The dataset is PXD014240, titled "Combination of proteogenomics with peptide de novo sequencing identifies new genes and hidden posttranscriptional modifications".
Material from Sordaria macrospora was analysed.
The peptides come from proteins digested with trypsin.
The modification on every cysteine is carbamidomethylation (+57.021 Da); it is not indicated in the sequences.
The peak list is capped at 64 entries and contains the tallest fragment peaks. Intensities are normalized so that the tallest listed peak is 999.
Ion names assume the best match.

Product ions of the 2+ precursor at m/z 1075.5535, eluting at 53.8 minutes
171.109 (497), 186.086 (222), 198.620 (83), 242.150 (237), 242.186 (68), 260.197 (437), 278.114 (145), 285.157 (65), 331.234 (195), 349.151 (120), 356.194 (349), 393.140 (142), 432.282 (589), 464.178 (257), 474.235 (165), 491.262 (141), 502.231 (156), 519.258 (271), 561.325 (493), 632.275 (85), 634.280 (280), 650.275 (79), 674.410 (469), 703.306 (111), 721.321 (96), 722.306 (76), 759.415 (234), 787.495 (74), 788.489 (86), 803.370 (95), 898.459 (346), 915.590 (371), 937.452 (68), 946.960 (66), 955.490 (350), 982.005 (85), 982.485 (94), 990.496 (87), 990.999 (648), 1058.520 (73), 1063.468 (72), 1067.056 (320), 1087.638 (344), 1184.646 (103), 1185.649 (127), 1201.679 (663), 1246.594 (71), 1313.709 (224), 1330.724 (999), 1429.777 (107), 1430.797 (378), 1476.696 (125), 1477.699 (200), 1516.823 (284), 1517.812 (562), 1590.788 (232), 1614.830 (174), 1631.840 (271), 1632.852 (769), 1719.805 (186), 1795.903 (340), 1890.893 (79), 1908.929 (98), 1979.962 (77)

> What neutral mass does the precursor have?
2149.092 Da; that is (m/z − 1.00728) times 2.

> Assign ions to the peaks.
260.197 → y2+ +IK
331.234 → y3+ +A
432.282 → y4+ +T
561.325 → y5+ +E
674.410 → y6+ +I
787.495 → y7+ +I
915.590 → y8+ +K
1087.638 → y10+ +GD
1201.679 → y11+ +N
1330.724 → y12+ +E
1429.777 → y13+ +V
1516.823 → y14+ +S
1631.840 → y15+ +D
1908.929 → y17+ +NY
990.496 → y18++ +A
171.109 → b2+ +AV
242.150 → b3+ +A
356.194 → b4+ +N
519.258 → b5+ +Y
634.280 → b6+ +D
721.321 → b7+ +S
1063.468 → b10+ +VEN
1476.696 → b14+
1890.893 → b18+
242.186 → y2-H2O+
1184.646 → y11-NH3+
1313.709 → y12-NH3+
1614.830 → y15-NH3+
502.231 → b5-NH3+
703.306 → b7-H2O+
937.452 → b18-NH3++
491.262 → a5+
186.086 → int. AN
278.114 → int. NY
285.157 → int. VAN
349.151 → int. ANY
393.140 → int. NYD
464.178 → int. ANYD
1185.649 → y11-NH3+ 13C
1477.699 → b14+ 13C

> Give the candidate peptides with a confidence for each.
AVANYDSVENGDKIIETAIK, 99%

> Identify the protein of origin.
Peroxisomal hydratase-dehydrogenase-epimerase (SMACR_09269, A0A8S8ZHD1), residues 69 to 88.

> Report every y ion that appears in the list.
y2, y3, y4, y5, y6, y7, y8, y10, y11, y12, y13, y14, y15, y17 and y18.

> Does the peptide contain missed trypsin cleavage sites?
1 skipped, after K13.

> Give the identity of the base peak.
The peak at m/z 1330.724 is y12+: the last 12 residues (ENGDKIIETAIK), charge 1+.